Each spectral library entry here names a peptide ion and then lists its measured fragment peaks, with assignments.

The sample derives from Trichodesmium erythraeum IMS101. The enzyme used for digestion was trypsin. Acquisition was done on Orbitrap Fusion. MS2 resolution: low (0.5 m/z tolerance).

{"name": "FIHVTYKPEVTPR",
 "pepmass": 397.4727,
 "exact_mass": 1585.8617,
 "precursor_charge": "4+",
 "mz_values": [129.30,130.34,136.23,137.27,137.78,138.25,166.23,175.23,195.21,199.26,201.22,209.28,223.31,227.23,233.33,234.24,237.24,238.19,251.25,252.27,255.24,272.27,273.27,276.21,292.24,320.29,326.23,329.27,338.28,349.75,350.22,356.25,373.28,374.26,380.27,381.30,413.76,414.26,427.22,428.27,443.27,443.66,454.29,455.25,472.33,473.33,497.32,546.29,583.34,595.85,601.34,602.32,654.35,655.39,680.41,681.36,698.38,699.37,700.42,826.45,827.42,989.52,990.52,1091.55],
 "intensity_values": [488,63,138,85,101,83,131,222,41,106,40,144,73,142,65,129,293,55,235,51,135,363,69,66,102,37,51,88,72,125,146,38,121,37,62,49,39,66,38,83,66,40,52,40,292,113,38,46,59,38,240,118,75,46,45,47,1000,599,142,81,60,46,44,43],
 "label": ["","","Y immonium","","","","","y1","","","","","","","","","","","","","y2-NH3","y2","","","","","","","","y6^2+","","y3-NH3","y3","y3 isotope","b3-H2O","","y7^2+","","","","","","y4-H2O","","y4","y4 isotope","b4","","y5-H2O","","y5","y5 isotope","","","y6-H2O","y6-NH3","y6","y6 isotope","","y7","","y8","",""]}
Confidence in the match: 99%

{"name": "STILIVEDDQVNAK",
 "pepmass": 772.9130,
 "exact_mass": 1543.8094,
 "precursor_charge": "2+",
 "mz_values": [171.11,175.15,185.09,189.09,199.15,226.12,227.13,244.12,272.15,284.17,285.13,302.12,315.21,328.22,332.20,343.20,359.12,387.26,397.24,415.21,416.29,431.25,441.13,458.20,517.23,528.22,542.25,559.35,569.22,570.20,587.27,609.19,616.36,646.28,674.33,686.18,701.33,729.49,731.42,745.37,755.30,768.06,777.72,789.33,790.39,799.34,858.43,900.42,918.43,919.39,987.51,1016.53,1017.44,1017.77,1018.52,1101.54,1130.51,1131.57,1202.50,1232.59,1243.56,1244.65,1303.63,1347.68],
 "intensity_values": [266,110,75,86,296,86,254,135,134,1000,201,443,145,80,374,83,113,131,183,513,105,284,72,76,336,82,202,280,125,93,160,75,175,226,167,79,78,134,73,309,72,107,85,252,91,74,387,87,437,122,154,198,885,83,338,343,352,296,225,124,221,105,161,215],
 "label": ["b2-H2O","","","b2","","","","","","b3-H2O","","b3","y3-NH3","","y3","","","a4","b4-H2O","b4","b4 isotope","y4","","","","b5","y5-NH3","y5","","","","","","","y6","","","y13^2+","","","","","","y7","y7 isotope","","","","y8","y8 isotope","","","y9","","","","y10","y10 isotope","","","y11","y11 isotope","",""]}
Confidence in the match: 99%

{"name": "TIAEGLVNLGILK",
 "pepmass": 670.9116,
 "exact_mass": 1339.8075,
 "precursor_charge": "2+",
 "mz_values": [129.12,136.09,143.14,146.97,171.11,173.17,175.16,187.14,188.15,201.08,215.13,228.13,258.10,260.19,261.13,285.18,286.16,313.17,327.16,341.24,343.14,356.16,370.16,371.19,381.20,383.24,384.20,397.25,398.20,411.28,415.22,430.23,442.16,480.27,497.26,516.27,517.21,536.25,537.28,543.35,557.24,611.18,640.28,650.25,657.40,658.34,666.39,667.37,689.28,737.32,756.53,757.47,779.41,780.39,781.34,801.40,802.31,869.45,926.59,927.62,1055.55,1056.61,1126.68,1127.65],
 "intensity_values": [83,104,62,68,60,67,80,1000,87,140,318,53,81,110,59,128,123,57,57,77,80,59,53,85,57,51,92,58,86,51,63,133,52,57,71,86,97,59,65,173,62,53,56,70,143,57,56,85,55,84,263,124,54,59,76,58,54,94,327,187,119,56,432,214],
 "label": ["y1-H2O","","","y1","","","","a2","","","b2","","a3","y2","","","b3","","","","","y3-NH3","","","","","","b4-H2O","b4-NH3","","b4","y4","","","","","","","","y5","","","","","y6","y6 isotope","b7-H2O","","","","y7","y7 isotope","","b8-H2O","b8-NH3","","","y8","y9","y9 isotope","y10","y10 isotope","y11","y11 isotope"]}
Confidence in the match: 99%

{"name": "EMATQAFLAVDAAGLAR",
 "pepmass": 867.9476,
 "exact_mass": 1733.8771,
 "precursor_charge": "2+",
 "mz_values": [136.11,155.05,173.11,175.06,201.13,215.12,230.15,233.12,243.07,261.08,283.14,284.12,301.11,314.13,332.13,372.14,397.19,414.19,415.15,416.23,432.24,442.15,470.16,487.27,514.23,526.22,531.24,541.24,547.21,558.28,559.30,572.24,614.33,615.28,648.32,661.24,673.38,678.05,686.63,717.41,733.56,772.43,773.44,800.22,836.40,843.40,844.42,847.17,858.42,874.56,889.38,956.56,957.58,1005.54,1006.53,1020.53,1021.47,1103.59,1104.54,1174.61,1175.63,1302.67,1303.64,1404.67],
 "intensity_values": [180,128,131,256,155,134,197,226,132,170,123,129,218,170,128,120,193,140,216,243,140,125,142,154,157,130,166,137,122,831,196,133,160,134,128,118,363,140,136,165,142,429,181,176,130,902,274,149,144,177,227,811,291,225,123,223,225,819,406,1000,424,277,139,136],
 "label": ["","","","y1","","","","a2","b2-H2O","b2","","","","b3-H2O","b3","","","","b4-H2O","y4","","","","y5","","","","y6-NH3","","y6","y6 isotope","","","","","","y7","","","","","y8","y8 isotope","","","y9","y9 isotope","","","","","y10","y10 isotope","","","","","y11","y11 isotope","y12","y12 isotope","y13","y13 isotope",""]}
Confidence in the match: 99%